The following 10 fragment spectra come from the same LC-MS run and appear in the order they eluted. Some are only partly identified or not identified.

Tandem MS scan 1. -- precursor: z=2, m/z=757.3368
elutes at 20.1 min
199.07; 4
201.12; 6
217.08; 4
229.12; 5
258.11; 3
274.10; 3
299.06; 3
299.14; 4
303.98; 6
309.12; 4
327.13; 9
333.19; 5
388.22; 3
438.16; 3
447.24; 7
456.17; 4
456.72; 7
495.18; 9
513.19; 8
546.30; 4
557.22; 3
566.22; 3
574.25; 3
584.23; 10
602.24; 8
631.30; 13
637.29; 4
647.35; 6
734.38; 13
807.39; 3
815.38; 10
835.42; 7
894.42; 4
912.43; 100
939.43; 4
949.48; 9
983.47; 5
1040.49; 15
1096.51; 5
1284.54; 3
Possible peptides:
  EAGSEGAPP(+15.99)APEEEK (very low, 35%)
  something else (medium, 65%)
Observed mass: 1512.659 Da
Peak assignments:
| m/z | ion |
|---|---|
| 912.43 | y8 |
| 1040.49 | y10 |
| 631.30 | y5 |
| 815.38 | y7 |
| 584.23 | b7-H2O |
| 327.13 | b4-H2O |
| 602.24 | b7 |
| 513.19 | b6-H2O |
| 456.72 | y8(2+) |
| 983.47 | y9 |
| 456.17 | b5-H2O |
| 637.29 | internal-PP(+15.99)APEE |
| 217.08 | internal-SE |
| 199.07 | internal-SE-H2O |
| 894.42 | y8-H2O |
| 274.10 | internal-GSE |
| 258.11 | b3 |

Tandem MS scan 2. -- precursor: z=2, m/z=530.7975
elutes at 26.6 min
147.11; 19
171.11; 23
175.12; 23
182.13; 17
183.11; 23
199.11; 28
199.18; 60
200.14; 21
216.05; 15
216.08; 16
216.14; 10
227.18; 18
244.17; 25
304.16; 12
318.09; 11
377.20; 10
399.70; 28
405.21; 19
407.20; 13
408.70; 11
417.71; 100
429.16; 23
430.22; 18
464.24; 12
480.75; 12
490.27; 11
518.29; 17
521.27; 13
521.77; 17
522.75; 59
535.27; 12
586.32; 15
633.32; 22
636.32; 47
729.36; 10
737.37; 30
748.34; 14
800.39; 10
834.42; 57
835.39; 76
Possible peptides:
  IIPTTASKTE (high, 99%)
Precursor error: -0.7 ppm
Matched intensity: 38%
Observed mass: 1059.580 Da
Stretches of unproven order: K8-E10
Peak assignments:
| m/z | ion |
|---|---|
| 417.71 | y8(2+) |
| 199.18 | a2 |
| 834.42 | y8 |
| 636.32 | y6 |
| 737.37 | y7 |
| 227.18 | b2 |
| 586.32 | internal-PTTASK |
| 535.27 | y5 |
| 464.24 | y4 |
| 408.70 | y8-H2O(2+) |
| 377.20 | y3 |

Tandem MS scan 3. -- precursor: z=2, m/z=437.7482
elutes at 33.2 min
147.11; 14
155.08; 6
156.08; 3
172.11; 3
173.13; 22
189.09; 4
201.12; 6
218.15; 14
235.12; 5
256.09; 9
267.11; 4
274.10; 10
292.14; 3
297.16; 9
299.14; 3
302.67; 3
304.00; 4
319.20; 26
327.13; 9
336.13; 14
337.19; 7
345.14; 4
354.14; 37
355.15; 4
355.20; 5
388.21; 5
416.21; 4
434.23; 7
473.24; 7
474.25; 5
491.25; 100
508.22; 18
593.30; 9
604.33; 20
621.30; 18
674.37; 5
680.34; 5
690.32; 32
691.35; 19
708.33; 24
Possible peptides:
  VTIIDGEK (very low, 35%)
  something else (medium, 65%)
Observed mass: 873.482 Da
Peak assignments:
| m/z | ion |
|---|---|
| 173.13 | a2 |
| 147.11 | y1 |
| 201.12 | b2 |
| 674.37 | y6 |
| 388.21 | y7(2+) |

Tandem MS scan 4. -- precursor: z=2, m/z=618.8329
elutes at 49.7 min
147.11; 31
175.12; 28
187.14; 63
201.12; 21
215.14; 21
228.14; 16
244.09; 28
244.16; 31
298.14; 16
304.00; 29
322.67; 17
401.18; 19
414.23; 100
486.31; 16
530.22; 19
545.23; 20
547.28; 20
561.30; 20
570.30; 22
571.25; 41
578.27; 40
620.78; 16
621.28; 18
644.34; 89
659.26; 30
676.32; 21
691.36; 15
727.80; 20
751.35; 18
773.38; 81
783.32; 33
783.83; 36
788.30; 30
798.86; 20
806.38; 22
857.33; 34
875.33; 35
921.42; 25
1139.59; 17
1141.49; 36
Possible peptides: unknown
Observed mass: 1235.651 Da

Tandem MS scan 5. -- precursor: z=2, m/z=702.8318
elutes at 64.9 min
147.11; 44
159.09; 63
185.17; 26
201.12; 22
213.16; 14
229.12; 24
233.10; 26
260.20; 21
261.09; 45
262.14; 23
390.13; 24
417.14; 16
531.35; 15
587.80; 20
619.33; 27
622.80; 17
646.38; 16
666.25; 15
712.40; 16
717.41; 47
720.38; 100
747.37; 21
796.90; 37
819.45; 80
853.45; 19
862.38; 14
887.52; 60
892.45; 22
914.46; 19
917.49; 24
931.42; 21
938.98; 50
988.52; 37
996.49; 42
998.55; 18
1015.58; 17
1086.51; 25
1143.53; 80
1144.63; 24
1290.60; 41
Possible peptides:
  DDWANDGWGLKK (medium, 70%)
  something else (very low, 30%)
Observed mass: 1403.649 Da
Peak assignments:
| m/z | ion |
|---|---|
| 159.09 | imm W |
| 147.11 | y1 |
| 988.52 | y9 |
| 917.49 | y8 |
| 587.80 | y10(2+) |
| 417.14 | b3 |

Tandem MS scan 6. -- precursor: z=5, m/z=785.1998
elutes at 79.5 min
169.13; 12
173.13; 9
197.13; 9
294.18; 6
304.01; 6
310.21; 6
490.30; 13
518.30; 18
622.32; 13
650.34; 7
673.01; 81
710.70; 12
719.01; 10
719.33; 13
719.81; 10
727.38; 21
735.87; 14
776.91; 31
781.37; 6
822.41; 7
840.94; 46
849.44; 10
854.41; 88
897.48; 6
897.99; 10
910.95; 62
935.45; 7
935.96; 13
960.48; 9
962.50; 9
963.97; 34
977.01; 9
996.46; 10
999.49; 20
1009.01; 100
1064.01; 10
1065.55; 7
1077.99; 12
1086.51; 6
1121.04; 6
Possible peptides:
  VSM(+15.99)KPEFLHLTPGVQLEAGGDNLGQQYHSPQEVIGK selected as M+2 (low, 45%)
  VSMKPEFLHLTP(+15.99)GVQLEAGGDNLGQQYHSPQEVIGK selected as M+2 (very low, 30%)
  VSMKP(+15.99)EFLHLTPGVQLEAGGDNLGQQYHSPQEVIGK selected as M+2 (very low, 15%)
The doubt is over which residue is modified.
Observed mass: 3920.963 Da (M+2 peak)
Peak assignments (best match):
| m/z | ion |
|---|---|
| 840.94 | b15(2+) |
| 963.97 | y18(2+) |
| 776.91 | b14(2+) |
| 727.38 | b13(2+) |
| 999.49 | y19(2+) |
| 735.87 | y13(2+) |
| 935.96 | y17(2+) isotope |
| 1064.01 | y20(2+) |
| 897.99 | b16(2+) isotope |
| 935.45 | y17(2+) |
| 650.34 | b11(2+) |
| 897.48 | b16(2+) |

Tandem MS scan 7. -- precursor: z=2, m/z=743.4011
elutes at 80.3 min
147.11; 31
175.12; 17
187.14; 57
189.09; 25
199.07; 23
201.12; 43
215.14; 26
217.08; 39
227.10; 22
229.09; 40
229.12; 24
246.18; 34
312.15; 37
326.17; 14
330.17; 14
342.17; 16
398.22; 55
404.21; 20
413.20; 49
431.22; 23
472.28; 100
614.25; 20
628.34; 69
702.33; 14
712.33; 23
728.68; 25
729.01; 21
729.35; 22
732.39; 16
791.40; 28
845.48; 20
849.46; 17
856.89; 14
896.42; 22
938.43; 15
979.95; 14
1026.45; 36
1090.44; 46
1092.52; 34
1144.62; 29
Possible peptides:
  NNLGELINTLN(+0.98)AAK (low, 55%)
  something else (low, 45%)
Observed mass: 1484.788 Da
Peak assignments:
| m/z | ion |
|---|---|
| 201.12 | y2-NH3 |
| 229.09 | b2 |
| 147.11 | y1 |
| 1144.62 | y11 |
| 404.21 | y4 |
| 845.48 | y8 |
| 732.39 | y7 |
| 342.17 | b3 |

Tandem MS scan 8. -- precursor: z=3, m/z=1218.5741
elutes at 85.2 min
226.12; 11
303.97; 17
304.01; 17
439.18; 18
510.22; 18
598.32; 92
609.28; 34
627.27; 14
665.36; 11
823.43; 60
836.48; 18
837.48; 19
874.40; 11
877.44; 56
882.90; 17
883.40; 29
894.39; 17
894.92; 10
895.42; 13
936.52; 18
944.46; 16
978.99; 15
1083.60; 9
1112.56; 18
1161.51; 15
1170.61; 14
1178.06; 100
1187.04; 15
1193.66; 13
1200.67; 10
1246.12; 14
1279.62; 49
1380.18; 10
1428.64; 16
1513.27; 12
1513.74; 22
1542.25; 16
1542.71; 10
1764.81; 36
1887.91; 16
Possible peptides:
  GTNVM(+15.99)VTHYFLPPEDAVPTDDDSGTVPDYNQLK selected as M+2 (low, 60%)
  something else (low, 40%)
Observed mass: 3652.700 Da (M+2 peak)
Peak assignments:
| m/z | ion |
|---|---|
| 877.44 | y7 |
| 1279.62 | b11 |
| 1764.81 | y16 |
| 883.40 | y16(2+) isotope |
| 510.22 | internal-PPEDA |
| 439.18 | internal-PPED |
| 882.90 | y16(2+) |
| 944.46 | b17(2+) |
| 1887.91 | b17 |
| 1187.04 | y22(2+) |
| 895.42 | b16(2+) isotope |
| 874.40 | y16-NH3(2+) |
| 665.36 | y5 |
| 894.92 | b16(2+) |

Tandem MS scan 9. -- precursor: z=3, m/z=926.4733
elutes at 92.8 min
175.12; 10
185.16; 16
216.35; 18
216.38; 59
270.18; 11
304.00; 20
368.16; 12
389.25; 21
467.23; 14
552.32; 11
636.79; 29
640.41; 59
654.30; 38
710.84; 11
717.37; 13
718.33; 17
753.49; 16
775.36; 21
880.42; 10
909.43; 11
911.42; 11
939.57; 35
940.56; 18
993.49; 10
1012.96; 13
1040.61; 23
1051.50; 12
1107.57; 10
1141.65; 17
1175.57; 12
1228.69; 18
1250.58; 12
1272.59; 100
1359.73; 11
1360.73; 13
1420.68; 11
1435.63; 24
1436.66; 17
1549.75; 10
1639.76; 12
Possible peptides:
  K(+58.01)TFSHELSDFGLESTTGEIPVVAVR (very low, 35%)
  something else (medium, 65%)
Observed mass: 2776.398 Da
Peak assignments:
| m/z | ion |
|---|---|
| 640.41 | y6 |
| 654.30 | b11(2+) |
| 939.57 | y9 |
| 1040.61 | y10 |
| 775.36 | b13(2+) |
| 1228.69 | y12 |
| 1141.65 | y11 |
| 753.49 | y7 |
| 1012.96 | b18(2+) |
| 1250.58 | b10 |
| 710.84 | b12(2+) |
| 1420.68 | b12 |
| 911.42 | b16-NH3(2+) |
| 270.18 | internal-VVA |
| 175.12 | y1 |

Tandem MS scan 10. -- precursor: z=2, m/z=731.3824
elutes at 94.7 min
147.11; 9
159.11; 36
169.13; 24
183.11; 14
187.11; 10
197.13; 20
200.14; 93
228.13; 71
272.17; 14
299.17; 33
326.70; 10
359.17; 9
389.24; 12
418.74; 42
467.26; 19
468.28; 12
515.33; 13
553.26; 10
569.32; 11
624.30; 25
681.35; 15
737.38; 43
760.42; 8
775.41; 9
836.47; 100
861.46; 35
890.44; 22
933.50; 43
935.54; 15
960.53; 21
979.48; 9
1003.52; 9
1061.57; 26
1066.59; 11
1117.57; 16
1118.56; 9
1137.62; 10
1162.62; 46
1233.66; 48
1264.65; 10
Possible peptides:
  VPFNIDFDQLPR selected as M+1 (high, 99%)
Matched intensity: 16%
Observed mass: 1460.750 Da (M+1 peak)
Stretches of unproven order: F7-L10, P11-R12
Peak assignments:
| m/z | ion |
|---|---|
| 624.30 | y10-NH3(2+) |
| 169.13 | a2 |
| 890.44 | y7 |
| 197.13 | b2 |
| 1117.57 | y9 |
| 681.35 | y11(2+) |
| 272.17 | y2 |
| 1264.65 | y10 |
| 775.41 | y6 |
| 1003.52 | y8 |

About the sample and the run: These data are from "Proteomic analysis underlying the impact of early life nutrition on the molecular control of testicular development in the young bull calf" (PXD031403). The biological source of the sample is Bos taurus. Experimental condition: material: testes parenchyma. Digestion: trypsin. Tandem mass spectra were obtained on Q Exactive by means of HCD fragmentation.